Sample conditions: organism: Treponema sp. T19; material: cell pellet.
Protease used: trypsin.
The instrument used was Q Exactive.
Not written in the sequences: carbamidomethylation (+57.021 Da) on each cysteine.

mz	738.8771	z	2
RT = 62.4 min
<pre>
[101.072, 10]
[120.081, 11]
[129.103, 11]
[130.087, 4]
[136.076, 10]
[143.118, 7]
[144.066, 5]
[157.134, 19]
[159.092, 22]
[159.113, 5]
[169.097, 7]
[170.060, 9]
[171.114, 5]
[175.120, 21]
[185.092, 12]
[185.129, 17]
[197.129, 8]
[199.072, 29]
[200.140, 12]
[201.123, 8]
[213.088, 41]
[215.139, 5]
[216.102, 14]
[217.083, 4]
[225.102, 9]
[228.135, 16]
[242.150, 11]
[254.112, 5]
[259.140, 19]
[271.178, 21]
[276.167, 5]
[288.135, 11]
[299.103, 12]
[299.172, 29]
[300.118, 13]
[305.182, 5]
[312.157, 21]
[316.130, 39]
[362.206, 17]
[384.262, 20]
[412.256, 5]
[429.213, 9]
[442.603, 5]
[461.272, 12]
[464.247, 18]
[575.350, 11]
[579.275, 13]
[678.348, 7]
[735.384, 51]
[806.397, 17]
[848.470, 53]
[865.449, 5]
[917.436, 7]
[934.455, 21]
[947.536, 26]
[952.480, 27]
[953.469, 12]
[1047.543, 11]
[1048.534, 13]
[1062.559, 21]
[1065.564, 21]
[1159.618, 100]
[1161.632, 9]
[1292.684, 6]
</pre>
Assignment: DTTPDVLCSVLTR, 0.99
Elemental formula: C61H105N17O23S
Matched intensity: 37%
Backbone bonds with an ion: 9 of 12
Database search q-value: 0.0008
Measured neutral mass: 1475.740 Da
Residues the ladder does not order: D1-T2, S9-L11
Peak labels:
<pre>
[101.072, 10] "n/a"
[120.081, 11] "n/a"
[129.103, 11] "n/a"
[130.087, 4] "n/a"
[136.076, 10] "n/a"
[143.118, 7] "n/a"
[144.066, 5] "n/a"
[157.134, 19] "n/a"
[159.092, 22] "n/a"
[159.113, 5] "n/a"
[169.097, 7] "n/a"
[170.060, 9] "n/a"
[171.114, 5] "n/a"
[175.120, 21] "y1"
[185.092, 12] "n/a"
[185.129, 17] "n/a"
[197.129, 8] "n/a"
[199.072, 29] "b2-H2O"
[200.140, 12] "n/a"
[201.123, 8] "n/a"
[213.088, 41] "n/a"
[215.139, 5] "n/a"
[216.102, 14] "n/a"
[217.083, 4] "b2"
[225.102, 9] "n/a"
[228.135, 16] "n/a"
[242.150, 11] "n/a"
[254.112, 5] "n/a"
[259.140, 19] "y2-NH3"
[271.178, 21] "n/a"
[276.167, 5] "y2"
[288.135, 11] "n/a"
[299.103, 12] "n/a"
[299.172, 29] "n/a"
[300.118, 13] "b3-H2O"
[305.182, 5] "n/a"
[312.157, 21] "int(PDV)"
[316.130, 39] "n/a"
[362.206, 17] "n/a"
[384.262, 20] "n/a"
[412.256, 5] "n/a"
[429.213, 9] "n/a"
[442.603, 5] "n/a"
[461.272, 12] "n/a"
[464.247, 18] "n/a"
[575.350, 11] "y5"
[579.275, 13] "n/a"
[678.348, 7] "n/a"
[735.384, 51] "y6"
[806.397, 17] "n/a"
[848.470, 53] "y7"
[865.449, 5] "n/a"
[917.436, 7] "n/a"
[934.455, 21] "n/a"
[947.536, 26] "y8"
[952.480, 27] "n/a"
[953.469, 12] "n/a"
[1047.543, 11] "n/a"
[1048.534, 13] "n/a"
[1062.559, 21] "y9"
[1065.564, 21] "n/a"
[1159.618, 100] "y10"
[1161.632, 9] "n/a"
[1292.684, 6] "n/a"
</pre>
Probably co-isolated: WELLQQVDTSTR (2+), giving 316.130 (b2) | 429.213 (b3) | 464.247 (y4) | 579.275 (y5) | 678.348 (y6) | 806.397 (y7) | 934.455 (y8) | 1047.543 (y9)